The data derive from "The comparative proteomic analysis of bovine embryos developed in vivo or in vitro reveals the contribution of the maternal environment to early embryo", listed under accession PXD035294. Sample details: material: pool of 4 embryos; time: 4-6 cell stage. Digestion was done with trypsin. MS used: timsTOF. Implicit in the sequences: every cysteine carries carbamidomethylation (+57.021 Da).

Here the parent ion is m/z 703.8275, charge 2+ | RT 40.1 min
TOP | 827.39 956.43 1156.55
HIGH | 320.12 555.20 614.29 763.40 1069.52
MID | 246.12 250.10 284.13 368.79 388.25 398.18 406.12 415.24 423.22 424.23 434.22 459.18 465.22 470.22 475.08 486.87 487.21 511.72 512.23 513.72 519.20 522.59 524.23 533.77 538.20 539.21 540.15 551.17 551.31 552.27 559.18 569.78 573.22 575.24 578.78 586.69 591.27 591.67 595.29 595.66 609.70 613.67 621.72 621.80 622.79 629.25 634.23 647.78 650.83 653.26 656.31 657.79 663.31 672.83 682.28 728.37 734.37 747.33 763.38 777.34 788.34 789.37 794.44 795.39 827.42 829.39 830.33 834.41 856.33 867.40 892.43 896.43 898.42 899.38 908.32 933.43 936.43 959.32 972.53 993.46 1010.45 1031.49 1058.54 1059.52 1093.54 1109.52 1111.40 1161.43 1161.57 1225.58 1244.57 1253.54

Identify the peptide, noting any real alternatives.
YSSLEM[+15.9949]EYLQK - 0.99

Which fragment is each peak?
y3 (388.25) | y4 (551.31) | y6 (827.39) | y7 (956.43) | y8 (1069.52) | y9 (1156.55) | y9^2+ (578.78) | b7 (856.33) | y9-H2O^2+ (569.78) | y10-H2O (1225.58) | b3-H2O (320.12) | EM[+15.9949]E internal (406.12)